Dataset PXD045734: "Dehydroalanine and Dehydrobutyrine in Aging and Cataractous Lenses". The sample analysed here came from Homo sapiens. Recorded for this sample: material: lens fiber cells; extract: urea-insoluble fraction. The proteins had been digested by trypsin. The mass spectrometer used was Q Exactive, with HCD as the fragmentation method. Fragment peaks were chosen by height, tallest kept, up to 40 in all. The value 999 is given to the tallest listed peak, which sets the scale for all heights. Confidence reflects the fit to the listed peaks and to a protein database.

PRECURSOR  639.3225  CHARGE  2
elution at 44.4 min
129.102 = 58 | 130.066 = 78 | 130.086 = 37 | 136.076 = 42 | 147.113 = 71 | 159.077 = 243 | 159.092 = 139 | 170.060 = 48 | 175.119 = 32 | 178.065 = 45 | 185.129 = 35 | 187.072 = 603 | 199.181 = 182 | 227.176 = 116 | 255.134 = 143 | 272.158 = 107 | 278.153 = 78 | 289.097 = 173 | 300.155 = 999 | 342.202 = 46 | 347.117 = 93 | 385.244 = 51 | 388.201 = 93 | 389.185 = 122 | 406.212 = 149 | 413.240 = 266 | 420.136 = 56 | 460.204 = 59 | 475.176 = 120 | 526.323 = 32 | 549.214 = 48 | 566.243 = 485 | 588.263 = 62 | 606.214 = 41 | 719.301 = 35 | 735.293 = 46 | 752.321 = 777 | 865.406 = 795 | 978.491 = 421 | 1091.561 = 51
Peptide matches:
- DALLLWC(cam)QMK (confidence 99%)
Mods: carbamidomethylation on C7 | Elemental formula: C57H92N14O15S2 | Precursor mass error: -0.3 ppm | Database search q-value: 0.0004 | Precursor neutral mass: 1276.630 Da | Residues whose order the peaks leave open: D1-A2
Identified fragments:
ion	m/z
y1-H2O	129.102
y1-NH3	130.086
y1	147.113
a2	159.077
imm(W)	159.092
internal AL	185.129
b2	187.072
internal LL-CO	199.181
internal LL	227.176
a3	272.158
y2	278.153
internal C(cam)Q	289.097
b3	300.155
internal WC(cam)	347.117
a4	385.244
y3-H2O	388.201
y3-NH3	389.185
y3	406.212
b4	413.240
internal C(cam)QM	420.136
internal LWC(cam)	460.204
internal WC(cam)Q	475.176
b5	526.323
y4-NH3	549.214
y4	566.243
internal LWC(cam)Q	588.263
internal WC(cam)QM	606.214
y5-NH3	735.293
y5	752.321
y6	865.406
y7	978.491